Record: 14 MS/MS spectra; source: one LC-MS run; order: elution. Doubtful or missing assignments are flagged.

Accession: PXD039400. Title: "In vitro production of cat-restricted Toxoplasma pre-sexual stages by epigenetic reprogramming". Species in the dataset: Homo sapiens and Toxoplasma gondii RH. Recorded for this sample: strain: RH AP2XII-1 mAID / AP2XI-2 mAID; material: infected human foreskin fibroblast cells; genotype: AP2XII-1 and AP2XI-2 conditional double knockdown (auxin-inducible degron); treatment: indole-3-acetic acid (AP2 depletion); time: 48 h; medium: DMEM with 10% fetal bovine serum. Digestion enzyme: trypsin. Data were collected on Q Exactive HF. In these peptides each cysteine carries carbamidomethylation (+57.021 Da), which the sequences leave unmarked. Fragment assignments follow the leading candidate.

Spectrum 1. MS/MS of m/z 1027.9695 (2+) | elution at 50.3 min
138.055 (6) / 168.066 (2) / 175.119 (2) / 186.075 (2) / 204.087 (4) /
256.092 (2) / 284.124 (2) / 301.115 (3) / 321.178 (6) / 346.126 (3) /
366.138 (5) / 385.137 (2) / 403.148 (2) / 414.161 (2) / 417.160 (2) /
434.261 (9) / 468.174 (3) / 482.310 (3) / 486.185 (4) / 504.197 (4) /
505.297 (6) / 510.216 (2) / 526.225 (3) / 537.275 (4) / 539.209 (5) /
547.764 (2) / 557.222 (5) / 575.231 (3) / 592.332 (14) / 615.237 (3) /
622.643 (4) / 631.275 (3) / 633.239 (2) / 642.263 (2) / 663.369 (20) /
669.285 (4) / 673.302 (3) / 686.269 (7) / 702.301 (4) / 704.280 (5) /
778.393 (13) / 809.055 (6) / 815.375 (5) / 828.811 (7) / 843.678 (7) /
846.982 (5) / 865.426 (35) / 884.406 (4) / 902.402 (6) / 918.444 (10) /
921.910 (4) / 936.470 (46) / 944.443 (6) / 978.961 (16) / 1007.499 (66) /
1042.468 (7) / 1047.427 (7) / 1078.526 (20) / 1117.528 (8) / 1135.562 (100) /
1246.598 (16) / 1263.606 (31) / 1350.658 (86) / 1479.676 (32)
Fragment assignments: 321.178 [y3 +SSK], 434.261 [y4 +L], 505.297 [y5 +A], 592.332 [y6 +S], 663.369 [y7 +A], 778.393 [y8 +D], 865.426 [y9 +S], 936.470 [y10 +A], 1007.499 [y11 +A], 1078.526 [y12 +A], 1135.562 [y13 +G], 1263.606 [y14 +Q], 1350.658 [y15 +S], 1479.676 [y16 +E], 417.160 [b4], 504.197 [b5 +S], 575.231 [b6 +A], 704.280 [b7 +E], 1047.427 [b11], 918.444 [y10-H2O], 1117.528 [y13-H2O], 1246.598 [y14-NH3], 284.124 [b3-H2O], 486.185 [b5-H2O], 557.222 [b6-H2O], 686.269 [b7-H2O], 346.126 [TED internal], 403.148 [EDSA internal]
First choice: ATEDSAESQGAAASDASALSSK as its M+1 isotope (0.99)
Calculated monoisotopic mass: 2052.9084 Da; Matched intensity: 79%; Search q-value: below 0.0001; Measured neutral mass: 2053.924 Da (M+1 peak)

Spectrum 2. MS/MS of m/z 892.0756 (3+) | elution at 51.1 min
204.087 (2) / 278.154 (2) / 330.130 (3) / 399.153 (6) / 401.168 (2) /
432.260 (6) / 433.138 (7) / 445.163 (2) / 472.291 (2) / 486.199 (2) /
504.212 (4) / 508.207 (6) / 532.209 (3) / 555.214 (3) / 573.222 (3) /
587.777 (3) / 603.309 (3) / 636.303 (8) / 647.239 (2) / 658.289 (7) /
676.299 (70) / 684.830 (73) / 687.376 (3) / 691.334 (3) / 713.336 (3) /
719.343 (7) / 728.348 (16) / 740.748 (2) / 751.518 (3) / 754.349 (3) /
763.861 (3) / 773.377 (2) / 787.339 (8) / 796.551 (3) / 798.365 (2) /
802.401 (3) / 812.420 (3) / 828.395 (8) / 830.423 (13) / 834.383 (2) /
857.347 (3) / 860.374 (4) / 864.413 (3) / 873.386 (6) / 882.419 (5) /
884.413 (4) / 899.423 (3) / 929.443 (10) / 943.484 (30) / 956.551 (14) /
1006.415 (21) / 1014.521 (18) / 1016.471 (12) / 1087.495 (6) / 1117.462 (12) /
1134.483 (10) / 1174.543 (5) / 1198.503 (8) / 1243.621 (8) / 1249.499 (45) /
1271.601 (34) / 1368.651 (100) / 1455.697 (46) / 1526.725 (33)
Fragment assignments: 432.260 [y4], 691.334 [y7 +SGD], 828.395 [y8 +H], 929.443 [y9 +T], 1016.471 [y10 +S], 1087.495 [y11 +A], 1174.543 [y12 +S], 587.777 [y12²⁺], 1271.601 [y13 +P], 636.303 [y13²⁺], 1368.651 [y14 +P], 684.830 [y14²⁺], 1455.697 [y15 +S], 728.348 [y15²⁺], 1526.725 [y16 +A], 763.861 [y16²⁺], 899.423 [y19²⁺ +SAL], 445.163 [b5], 573.222 [b7 +GA], 719.343 [y15-H2O²⁺], 555.214 [b7-H2O], 857.347 [b11-H2O]
First choice: GDQSGGAGSASSALASPPSASTHSGDASVR as its M+2 isotope (0.90)
Calculated monoisotopic mass: 2671.2070 Da; Matched intensity: 52%; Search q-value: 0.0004; Measured neutral mass: 2673.205 Da (M+2 peak)

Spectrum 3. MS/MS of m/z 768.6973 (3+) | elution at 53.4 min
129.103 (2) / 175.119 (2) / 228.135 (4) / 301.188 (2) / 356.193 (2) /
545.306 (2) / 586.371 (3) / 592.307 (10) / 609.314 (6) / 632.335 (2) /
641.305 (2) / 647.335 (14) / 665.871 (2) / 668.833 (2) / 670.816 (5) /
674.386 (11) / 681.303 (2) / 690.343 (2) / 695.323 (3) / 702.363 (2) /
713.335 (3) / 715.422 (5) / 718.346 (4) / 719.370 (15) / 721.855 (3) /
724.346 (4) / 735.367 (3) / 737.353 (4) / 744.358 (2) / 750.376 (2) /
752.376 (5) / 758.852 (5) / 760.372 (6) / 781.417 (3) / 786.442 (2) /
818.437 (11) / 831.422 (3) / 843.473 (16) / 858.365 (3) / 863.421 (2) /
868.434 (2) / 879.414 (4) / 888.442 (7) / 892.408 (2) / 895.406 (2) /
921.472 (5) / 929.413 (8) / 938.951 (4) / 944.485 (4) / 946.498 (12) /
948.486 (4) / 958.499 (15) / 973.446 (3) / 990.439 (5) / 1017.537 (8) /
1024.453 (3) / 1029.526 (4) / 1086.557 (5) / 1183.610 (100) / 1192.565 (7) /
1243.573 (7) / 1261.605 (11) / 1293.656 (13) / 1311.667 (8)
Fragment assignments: 632.335 [y5], 719.370 [y6 +S], 818.437 [y7 +V], 946.498 [y8 +Q], 1017.537 [y9 +A], 1261.605 [y11 +DE], 938.951 [y18²⁺], 129.103 [y1-H2O], 879.414 [y17-H2O²⁺], 1024.453 [b11-H2O]
First choice: APEETGESGALDEAQVSEAERK as its M+1 isotope (0.90)
Calculated monoisotopic mass: 2302.0561 Da; Matched intensity: 17%; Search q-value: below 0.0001; Measured neutral mass: 2303.070 Da (M+1 peak)

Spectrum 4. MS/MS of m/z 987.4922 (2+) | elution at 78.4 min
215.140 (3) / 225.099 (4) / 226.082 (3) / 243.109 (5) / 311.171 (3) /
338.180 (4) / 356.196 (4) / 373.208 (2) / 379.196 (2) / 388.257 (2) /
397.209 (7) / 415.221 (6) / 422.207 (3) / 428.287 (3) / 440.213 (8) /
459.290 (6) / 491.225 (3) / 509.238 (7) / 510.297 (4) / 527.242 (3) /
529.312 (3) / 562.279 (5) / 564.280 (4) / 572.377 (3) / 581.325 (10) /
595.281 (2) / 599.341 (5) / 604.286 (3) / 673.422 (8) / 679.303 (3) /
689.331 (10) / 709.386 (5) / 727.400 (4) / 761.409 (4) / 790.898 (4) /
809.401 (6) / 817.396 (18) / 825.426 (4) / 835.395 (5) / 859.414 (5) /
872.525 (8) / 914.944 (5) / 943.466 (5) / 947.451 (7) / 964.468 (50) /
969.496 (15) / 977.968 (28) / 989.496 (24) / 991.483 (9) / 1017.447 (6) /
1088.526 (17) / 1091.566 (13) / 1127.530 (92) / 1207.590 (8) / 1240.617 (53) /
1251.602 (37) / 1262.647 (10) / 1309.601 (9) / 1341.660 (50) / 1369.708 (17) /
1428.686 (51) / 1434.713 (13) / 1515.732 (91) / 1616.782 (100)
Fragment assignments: 373.208 [y3 +PEK], 529.312 [y4 +R], 689.331 [y5 +C], 817.396 [y6 +Q], 964.468 [y7 +F], 1127.530 [y8 +Y], 564.280 [y8²⁺], 1240.617 [y9 +L], 1341.660 [y10 +T], 1428.686 [y11 +S], 1515.732 [y12 +S], 1616.782 [y13 +T], 243.109 [b2 +QN], 356.196 [b3 +L], 947.451 [y7-NH3], 225.099 [b2-H2O], 226.082 [b2-NH3], 338.180 [b3-H2O], 440.213 [b4-NH3], 527.242 [b5-NH3], 991.483 [b9-NH3], 977.968 [precursor-NH3²⁺], 215.140 [LT internal]
First choice: QNLTSSTLYFQCRPEK as its M+2 isotope (0.99)
Calculated monoisotopic mass: 1970.9520 Da; Matched intensity: 66%; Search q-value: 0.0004; Measured neutral mass: 1972.970 Da (M+2 peak)

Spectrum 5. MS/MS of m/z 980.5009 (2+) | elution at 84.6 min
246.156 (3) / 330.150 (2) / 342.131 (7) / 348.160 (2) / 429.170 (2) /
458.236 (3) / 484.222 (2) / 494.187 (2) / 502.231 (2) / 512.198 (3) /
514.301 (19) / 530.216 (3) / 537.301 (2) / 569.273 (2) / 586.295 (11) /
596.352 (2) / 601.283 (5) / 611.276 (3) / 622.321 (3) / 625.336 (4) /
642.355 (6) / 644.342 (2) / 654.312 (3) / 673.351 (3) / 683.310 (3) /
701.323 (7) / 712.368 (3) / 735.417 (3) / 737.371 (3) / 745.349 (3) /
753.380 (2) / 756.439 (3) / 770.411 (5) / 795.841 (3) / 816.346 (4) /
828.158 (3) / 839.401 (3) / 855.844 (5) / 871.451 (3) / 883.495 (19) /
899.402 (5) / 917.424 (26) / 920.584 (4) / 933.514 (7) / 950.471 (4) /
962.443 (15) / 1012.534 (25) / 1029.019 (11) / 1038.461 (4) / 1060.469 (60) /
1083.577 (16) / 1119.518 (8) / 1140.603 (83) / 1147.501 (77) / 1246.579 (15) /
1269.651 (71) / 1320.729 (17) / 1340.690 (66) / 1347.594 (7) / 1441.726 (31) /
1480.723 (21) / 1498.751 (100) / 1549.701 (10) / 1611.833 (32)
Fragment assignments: 514.301 [y4], 642.355 [y5 +Q], 770.411 [y6 +Q], 883.495 [y7 +L], 1012.534 [y8 +E], 1083.577 [y9 +A], 1140.603 [y10 +G], 1269.651 [y11 +E], 1340.690 [y12 +A], 1441.726 [y13 +T], 1498.751 [y14 +G], 1611.833 [y15 +L], 348.160 [b3 +VTM[Oxidation]], 625.336 [y5-NH3], 753.380 [y6-NH3], 712.368 [y13-H2O²⁺], 1480.723 [y14-H2O], 330.150 [b3-H2O]
First choice: VTM[Oxidation]LGTAEGAELQQPLER as its M+1 isotope (0.99)
Calculated monoisotopic mass: 1957.9779 Da; Matched intensity: 57%; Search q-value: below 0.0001; Measured neutral mass: 1958.987 Da (M+1 peak)

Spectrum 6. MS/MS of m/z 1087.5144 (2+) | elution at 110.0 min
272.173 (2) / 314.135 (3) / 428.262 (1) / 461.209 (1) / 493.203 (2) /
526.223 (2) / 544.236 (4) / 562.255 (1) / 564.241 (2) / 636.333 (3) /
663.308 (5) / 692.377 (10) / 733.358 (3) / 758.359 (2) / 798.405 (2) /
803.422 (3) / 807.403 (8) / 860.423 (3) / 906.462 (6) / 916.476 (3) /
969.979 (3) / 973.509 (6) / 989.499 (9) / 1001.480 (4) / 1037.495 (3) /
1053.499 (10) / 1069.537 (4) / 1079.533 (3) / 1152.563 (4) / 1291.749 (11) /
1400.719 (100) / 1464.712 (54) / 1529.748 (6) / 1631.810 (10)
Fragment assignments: 272.173 [y2 +PR], 428.262 [y4 +GV], 692.377 [y6 +TY], 807.403 [y7 +D], 906.462 [y8 +V], 1053.499 [y9 +M[Oxidation]], 1152.563 [y10 +V], 1464.712 [y13 +PSQ], 989.499 [y9-CH4SO], 1400.719 [y13-CH4SO], 314.135 [b3-H2O], 461.209 [b4-H2O], 562.255 [b5-H2O]
First choice: TTEFTEPSQVM[Oxidation]VDTYGVPR as its M+1 isotope (0.90)
Calculated monoisotopic mass: 2172.0045 Da; Matched intensity: 72%; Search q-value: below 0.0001; Measured neutral mass: 2173.014 Da (M+1 peak)

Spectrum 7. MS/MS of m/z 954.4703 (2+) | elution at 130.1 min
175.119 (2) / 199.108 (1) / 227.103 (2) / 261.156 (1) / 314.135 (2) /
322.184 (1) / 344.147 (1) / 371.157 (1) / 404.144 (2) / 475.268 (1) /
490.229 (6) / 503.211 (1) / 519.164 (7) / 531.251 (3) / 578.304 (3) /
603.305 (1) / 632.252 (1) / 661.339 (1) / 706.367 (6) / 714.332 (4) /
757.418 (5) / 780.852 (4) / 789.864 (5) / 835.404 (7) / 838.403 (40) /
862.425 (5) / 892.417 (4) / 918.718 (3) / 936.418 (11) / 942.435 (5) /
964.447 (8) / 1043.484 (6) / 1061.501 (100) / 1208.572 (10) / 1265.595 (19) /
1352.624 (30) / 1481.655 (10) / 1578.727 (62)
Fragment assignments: 175.119 [y1 +R], 322.184 [y2 +F], 578.304 [y4 +QQ], 706.367 [y5 +Q], 835.404 [y6 +E], 964.447 [y7 +E], 1061.501 [y8 +P], 531.251 [y8²⁺], 1208.572 [y9 +F], 1265.595 [y10 +G], 1352.624 [y11 +S], 1481.655 [y12 +E], 1578.727 [y13 +P], 789.864 [y13²⁺], 1043.484 [y8-H2O], 780.852 [y13-H2O²⁺], 199.108 [PE-CO internal], 227.103 [PE internal], 314.135 [PES internal], 371.157 [PESG internal], 503.211 [FPEE internal]
First choice: LTIPESGFPEEQQQFR as its M+2 isotope (0.99)
Calculated monoisotopic mass: 1904.9268 Da; Matched intensity: 74%; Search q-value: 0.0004; Measured neutral mass: 1906.926 Da (M+2 peak)

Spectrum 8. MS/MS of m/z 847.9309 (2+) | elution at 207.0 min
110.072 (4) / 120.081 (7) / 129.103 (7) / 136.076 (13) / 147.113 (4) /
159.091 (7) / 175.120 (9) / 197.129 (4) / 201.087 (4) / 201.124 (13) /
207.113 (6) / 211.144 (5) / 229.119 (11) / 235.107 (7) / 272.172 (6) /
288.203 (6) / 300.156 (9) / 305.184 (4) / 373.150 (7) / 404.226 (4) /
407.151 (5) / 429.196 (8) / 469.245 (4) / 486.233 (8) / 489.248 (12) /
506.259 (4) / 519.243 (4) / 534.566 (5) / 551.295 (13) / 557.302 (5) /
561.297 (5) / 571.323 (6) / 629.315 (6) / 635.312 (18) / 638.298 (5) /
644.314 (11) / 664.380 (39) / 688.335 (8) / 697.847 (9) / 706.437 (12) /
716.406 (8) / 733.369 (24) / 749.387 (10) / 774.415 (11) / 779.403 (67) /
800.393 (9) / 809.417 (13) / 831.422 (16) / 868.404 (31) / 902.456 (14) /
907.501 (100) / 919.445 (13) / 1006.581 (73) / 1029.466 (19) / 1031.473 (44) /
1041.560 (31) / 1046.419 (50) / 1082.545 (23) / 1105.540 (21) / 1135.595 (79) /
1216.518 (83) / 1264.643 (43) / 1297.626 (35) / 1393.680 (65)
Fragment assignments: 175.120 [y1 +R], 404.226 [y4 +ASA], 551.295 [y5 +F], 664.380 [y6 +L], 779.403 [y7 +D], 907.501 [y8 +K], 1006.581 [y9 +V], 1135.595 [y10 +E], 1264.643 [y11 +E], 1393.680 [y12 +E], 229.119 [b2 +DL], 300.156 [b3 +A], 429.196 [b4 +E], 1029.466 [b9], 688.335 [y12-H2O²⁺], 201.124 [a2], 201.087 [AE internal], 120.081 [imm F]
First choice: DLAEEEVKDLFASAR as its M+2 isotope (0.99)
Calculated monoisotopic mass: 1691.8366 Da; Matched intensity: 47%; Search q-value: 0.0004; Measured neutral mass: 1693.847 Da (M+2 peak)

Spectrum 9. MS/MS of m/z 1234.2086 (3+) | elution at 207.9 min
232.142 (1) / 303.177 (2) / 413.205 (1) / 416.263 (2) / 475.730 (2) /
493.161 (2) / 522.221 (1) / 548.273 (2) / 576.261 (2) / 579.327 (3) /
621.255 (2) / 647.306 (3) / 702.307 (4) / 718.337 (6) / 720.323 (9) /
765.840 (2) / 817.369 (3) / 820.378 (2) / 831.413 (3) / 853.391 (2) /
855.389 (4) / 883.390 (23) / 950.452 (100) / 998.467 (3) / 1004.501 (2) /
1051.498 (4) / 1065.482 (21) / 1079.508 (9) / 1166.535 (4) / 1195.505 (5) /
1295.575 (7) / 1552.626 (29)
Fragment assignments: 232.142 [y2 +GR], 303.177 [y3 +A], 416.263 [y4 +L], 579.327 [y5 +Y], 853.391 [y7 +CN], 950.452 [y8 +P], 475.730 [y8²⁺], 1065.482 [y9 +D], 1552.626 [y14], 493.161 [b4], 621.255 [b5 +K], 720.323 [b6 +V], 883.390 [b7 +Y], 1079.508 [b9 +PV], 1166.535 [b10 +S], 1295.575 [b11 +E], 702.307 [b6-H2O], 855.389 [a7], 413.205 [PVSE internal], 647.306 [PVSEYA internal]
First choice: FDDDKVYPVSEYAAIGDNFGGDEEDPCNYLAGR as its M+2 isotope (0.85)
Calculated monoisotopic mass: 3697.5791 Da; Matched intensity: 87%; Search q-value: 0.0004; Measured neutral mass: 3699.604 Da (M+2 peak)

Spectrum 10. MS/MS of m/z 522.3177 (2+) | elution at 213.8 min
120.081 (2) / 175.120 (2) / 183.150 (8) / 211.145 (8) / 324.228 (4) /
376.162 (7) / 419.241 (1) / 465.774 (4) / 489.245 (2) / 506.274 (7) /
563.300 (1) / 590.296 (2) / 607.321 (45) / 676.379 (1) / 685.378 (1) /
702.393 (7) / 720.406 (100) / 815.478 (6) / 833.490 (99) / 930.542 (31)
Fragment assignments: 175.120 [y1 +R], 506.274 [y3 +LW[Dioxidation]], 607.321 [y4 +T], 720.406 [y5 +L], 833.490 [y6 +L], 930.542 [y7 +P], 465.774 [y7²⁺], 211.145 [b2 +LP], 324.228 [b3 +L], 376.162 [y2-NH3], 489.245 [y3-NH3], 590.296 [y4-NH3], 702.393 [y5-H2O], 815.478 [y6-H2O], 183.150 [a2]
First choice: LPLLTLW[Dioxidation]R (0.90)
Calculated monoisotopic mass: 1042.6175 Da; Precursor mass error: +3.2 ppm; Matched intensity: 98%; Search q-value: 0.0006; Measured neutral mass: 1042.621 Da

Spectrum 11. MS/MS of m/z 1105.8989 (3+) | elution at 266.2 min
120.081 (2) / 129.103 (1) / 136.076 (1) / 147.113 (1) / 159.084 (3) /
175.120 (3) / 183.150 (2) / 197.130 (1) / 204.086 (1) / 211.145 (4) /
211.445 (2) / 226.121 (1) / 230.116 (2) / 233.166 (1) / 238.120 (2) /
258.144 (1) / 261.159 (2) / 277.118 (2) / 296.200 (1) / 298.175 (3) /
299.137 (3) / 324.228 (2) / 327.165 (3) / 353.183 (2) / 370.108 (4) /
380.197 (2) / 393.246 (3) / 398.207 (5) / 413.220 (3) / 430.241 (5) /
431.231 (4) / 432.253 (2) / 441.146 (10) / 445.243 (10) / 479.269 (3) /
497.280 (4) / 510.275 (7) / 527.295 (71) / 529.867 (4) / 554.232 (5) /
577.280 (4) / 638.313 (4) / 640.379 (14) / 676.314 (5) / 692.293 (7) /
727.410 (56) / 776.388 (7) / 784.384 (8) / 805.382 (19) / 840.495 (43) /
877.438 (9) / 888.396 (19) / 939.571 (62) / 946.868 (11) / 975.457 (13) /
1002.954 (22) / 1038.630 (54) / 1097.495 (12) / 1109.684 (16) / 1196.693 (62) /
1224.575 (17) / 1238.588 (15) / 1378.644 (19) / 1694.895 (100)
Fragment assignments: 175.120 [y1 +R], 430.241 [y4 +PAS], 527.295 [y5 +P], 640.379 [y6 +L], 727.410 [y7 +S], 840.495 [y8 +L], 939.571 [y9 +V], 1038.630 [y10 +V], 1109.684 [y11 +A], 1196.693 [y12 +S], 413.220 [y4-NH3], 510.275 [y5-NH3], 183.150 [PL-CO internal], 211.145 [PL internal], 230.116 [TQ internal], 258.144 [SAV internal], 298.175 [SPL internal], 324.228 [PLL internal], 327.165 [APSA internal], 353.183 [PPAS internal]
First choice: ETQTEGENPHADAPSAASPLLSAVVLSLPPASR as its M+3 isotope (0.45); ETQTEGEN[Deamidated]PHADAPSAASPLLSAVVLSLPPASR as its M+2 isotope (0.35); ETQ[Deamidated]TEGENPHADAPSAASPLLSAVVLSLPPASR as its M+2 isotope (0.10)
Measured neutral mass: 3314.675 Da (M+3 peak)

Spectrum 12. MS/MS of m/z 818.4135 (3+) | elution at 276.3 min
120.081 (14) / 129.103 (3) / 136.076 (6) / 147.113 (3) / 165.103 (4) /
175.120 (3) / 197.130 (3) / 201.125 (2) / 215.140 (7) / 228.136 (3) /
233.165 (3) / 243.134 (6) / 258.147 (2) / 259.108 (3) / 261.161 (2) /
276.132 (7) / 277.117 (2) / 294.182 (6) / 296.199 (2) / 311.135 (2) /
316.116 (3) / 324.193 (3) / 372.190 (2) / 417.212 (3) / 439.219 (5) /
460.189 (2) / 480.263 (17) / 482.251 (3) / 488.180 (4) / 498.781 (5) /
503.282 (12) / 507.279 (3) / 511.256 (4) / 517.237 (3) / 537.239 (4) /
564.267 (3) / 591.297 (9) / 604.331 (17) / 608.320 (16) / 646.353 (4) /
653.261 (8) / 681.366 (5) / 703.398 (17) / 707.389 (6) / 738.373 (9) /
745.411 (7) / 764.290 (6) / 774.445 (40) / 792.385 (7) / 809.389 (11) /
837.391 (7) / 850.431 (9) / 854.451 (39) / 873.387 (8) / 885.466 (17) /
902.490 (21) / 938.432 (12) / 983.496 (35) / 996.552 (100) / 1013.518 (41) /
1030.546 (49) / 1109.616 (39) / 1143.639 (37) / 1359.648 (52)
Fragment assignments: 147.113 [y1 +K], 503.282 [y4 +NLE], 604.331 [y5 +T], 703.398 [y6 +V], 774.445 [y7 +A], 902.490 [y8 +Q], 1030.546 [y9 +Q], 1143.639 [y10 +L], 243.134 [b2 +EL], 873.387 [b8], 129.103 [y1-H2O], 258.147 [y2-H2O], 885.466 [y8-NH3], 1013.518 [y9-NH3], 324.193 [b3-H2O], 439.219 [b4-H2O], 215.140 [a2], 316.116 [DAE internal], 136.076 [imm Y]
First choice: ELVDAEDTTYTALQQAVTNLEK as its M+1 isotope (0.90)
Calculated monoisotopic mass: 2451.2017 Da; Matched intensity: 38%; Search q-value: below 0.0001; Measured neutral mass: 2452.219 Da (M+1 peak)

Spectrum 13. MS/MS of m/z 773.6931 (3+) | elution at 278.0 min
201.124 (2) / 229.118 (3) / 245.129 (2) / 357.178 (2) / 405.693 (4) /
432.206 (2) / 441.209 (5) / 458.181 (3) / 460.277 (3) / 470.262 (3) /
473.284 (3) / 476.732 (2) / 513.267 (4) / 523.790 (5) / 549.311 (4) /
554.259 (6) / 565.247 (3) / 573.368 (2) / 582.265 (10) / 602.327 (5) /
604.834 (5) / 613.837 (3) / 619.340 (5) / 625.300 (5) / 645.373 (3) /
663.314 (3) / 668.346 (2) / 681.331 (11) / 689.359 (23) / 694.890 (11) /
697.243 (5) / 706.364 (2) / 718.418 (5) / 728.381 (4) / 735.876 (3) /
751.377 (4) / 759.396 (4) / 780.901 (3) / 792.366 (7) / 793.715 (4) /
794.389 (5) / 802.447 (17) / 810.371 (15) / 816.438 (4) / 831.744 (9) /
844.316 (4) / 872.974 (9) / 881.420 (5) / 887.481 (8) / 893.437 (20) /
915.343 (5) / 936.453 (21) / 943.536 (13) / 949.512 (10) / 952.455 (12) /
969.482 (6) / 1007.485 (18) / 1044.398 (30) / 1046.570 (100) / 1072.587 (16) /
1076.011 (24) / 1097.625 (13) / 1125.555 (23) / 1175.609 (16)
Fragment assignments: 473.284 [y4], 602.327 [y5 +E], 689.359 [y6 +S], 802.447 [y7 +L], 949.512 [y8 +F], 1046.570 [y9 +P], 523.790 [y9²⁺], 1175.609 [y10 +E], 697.243 [b5], 844.316 [b6 +F], 915.343 [b7 +A], 1044.398 [b8 +E]
First choice: CFTQCFAEVEPFLSEVAQR as its M+1 isotope (0.99)
Calculated monoisotopic mass: 2317.0507 Da; Matched intensity: 38%; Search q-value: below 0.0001; Measured neutral mass: 2318.057 Da (M+1 peak)

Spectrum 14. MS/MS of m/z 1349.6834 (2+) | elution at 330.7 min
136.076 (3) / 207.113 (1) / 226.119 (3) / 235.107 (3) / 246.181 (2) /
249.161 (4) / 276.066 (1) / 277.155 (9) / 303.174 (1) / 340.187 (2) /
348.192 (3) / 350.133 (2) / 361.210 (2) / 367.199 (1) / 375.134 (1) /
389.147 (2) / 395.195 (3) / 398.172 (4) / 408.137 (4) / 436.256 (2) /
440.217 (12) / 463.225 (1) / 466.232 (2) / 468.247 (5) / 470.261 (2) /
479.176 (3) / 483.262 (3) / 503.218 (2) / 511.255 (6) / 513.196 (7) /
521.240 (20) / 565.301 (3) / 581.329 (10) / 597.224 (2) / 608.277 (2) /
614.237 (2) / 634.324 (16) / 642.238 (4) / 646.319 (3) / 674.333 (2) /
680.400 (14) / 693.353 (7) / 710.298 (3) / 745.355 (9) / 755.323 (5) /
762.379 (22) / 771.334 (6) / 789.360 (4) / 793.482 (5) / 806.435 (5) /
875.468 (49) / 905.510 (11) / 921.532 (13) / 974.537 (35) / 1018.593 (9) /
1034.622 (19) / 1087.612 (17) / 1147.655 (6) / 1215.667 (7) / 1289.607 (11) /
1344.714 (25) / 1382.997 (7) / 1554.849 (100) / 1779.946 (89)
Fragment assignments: 246.181 [y2 +VK], 361.210 [y3 +D], 521.240 [y4 +C], 634.324 [y5 +I], 762.379 [y6 +Q], 875.468 [y7 +L], 974.537 [y8 +V], 1087.612 [y9 +L], 1215.667 [y10 +Q], 1344.714 [y11 +E], 1554.849 [y13 +PI], 1779.946 [y15 +PQ], 277.155 [b2 +YL], 440.217 [b3 +Y], 511.255 [b4 +A], 789.360 [b6 +YD], 745.355 [y6-NH3], 771.334 [b6-H2O], 249.161 [a2], 483.262 [a4], 207.113 [YA-CO internal], 226.119 [PQ internal], 235.107 [YA internal], 276.066 [CD internal], 340.187 [PIE internal], 348.192 [LYA internal], 350.133 [AYD internal], 375.134 [CDV internal], 389.147 [ICD internal], 398.172 [YAY internal], 408.137 [YDE internal], 436.256 [PQPI internal], 468.247 [QPIE internal], 470.261 [EQLV internal], 479.176 [AYDE internal], 513.196 [YAYD internal], 565.301 [PQPIE internal], 581.329 [PIEQL internal], 680.400 [PIEQLV internal], 693.353 [PQPIEQ internal], 136.076 [imm Y]
First choice: YLYAYDEPQPIEQLVLQICDVK as its M+1 isotope (0.99)
Calculated monoisotopic mass: 2696.3408 Da; Matched intensity: 81%; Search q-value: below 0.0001; Measured neutral mass: 2697.352 Da (M+1 peak)